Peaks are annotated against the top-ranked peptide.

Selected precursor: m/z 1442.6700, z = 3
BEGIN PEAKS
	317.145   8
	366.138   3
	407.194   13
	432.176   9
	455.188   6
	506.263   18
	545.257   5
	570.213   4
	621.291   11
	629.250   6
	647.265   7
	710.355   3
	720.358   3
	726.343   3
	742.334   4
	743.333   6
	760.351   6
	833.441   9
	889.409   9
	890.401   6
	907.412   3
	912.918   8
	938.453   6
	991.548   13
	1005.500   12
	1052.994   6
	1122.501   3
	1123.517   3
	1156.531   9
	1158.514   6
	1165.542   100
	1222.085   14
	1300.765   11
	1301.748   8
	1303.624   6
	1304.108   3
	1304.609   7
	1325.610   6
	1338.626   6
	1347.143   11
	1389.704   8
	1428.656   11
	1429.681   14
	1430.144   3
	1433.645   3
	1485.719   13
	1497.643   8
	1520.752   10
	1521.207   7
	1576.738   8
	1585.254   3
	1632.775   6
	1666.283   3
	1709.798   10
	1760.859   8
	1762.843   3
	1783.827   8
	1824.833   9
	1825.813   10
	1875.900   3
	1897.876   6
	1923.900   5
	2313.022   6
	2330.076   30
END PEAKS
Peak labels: y3 = 407.194, y4 = 506.263, y5 = 621.291, y6 = 720.358, y7 = 833.441, y9 = 1005.500, y12 = 1389.704, y15 = 1760.859, y16 = 1875.900, y16++ = 938.453, y18++ = 1052.994, y20 = 2330.076, y20++ = 1165.542, y21++ = 1222.085, y22++ = 1303.624, y23++ = 1347.143, y24++ = 1428.656, y26++ = 1520.752, y27++ = 1585.254, y30++ = 1783.827, y32++ = 1897.876, b3 = 317.145, b6 = 647.265, b7 = 760.351, b8 = 907.412, y20-NH3 = 2313.022, y20-H2O++ = 1156.531, y23-NH3++ = 1338.626, y27-NH3++ = 1576.738, b6-H2O = 629.250, b7-H2O = 742.334, b7-NH3 = 743.333, b8-H2O = 889.409, b8-NH3 = 890.401, internal PQND = 455.188, internal PQNDD = 570.213
Top hit: SQTSQDLFSYQ(deam)ALYSYIPQNDDELELRDGDIVDVMEK
Match confidence: 65%
Next best: SQTSQDLFSYQALYSYIPQNDDELELRDGDIVDVMEK isolated at M+1 (confidence 35%)
Deamidation and a 13C precursor both add about 1 Da.
Protein match: Sorbin and SH3 domain-containing protein 1 (SORBS1, Q9BX66); Protein positions: 1227-1263; Species: Homo sapiens

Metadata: Sample source (organism): Homo sapiens. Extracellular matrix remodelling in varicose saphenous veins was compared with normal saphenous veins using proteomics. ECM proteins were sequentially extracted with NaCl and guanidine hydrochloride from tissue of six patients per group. Sample conditions: material: saphenous vein tissue; clinical group: varicose vein; extract: 4 M guanidine hydrochloride extract. Protease for the digest: trypsin. Peptides were fragmented with HCD.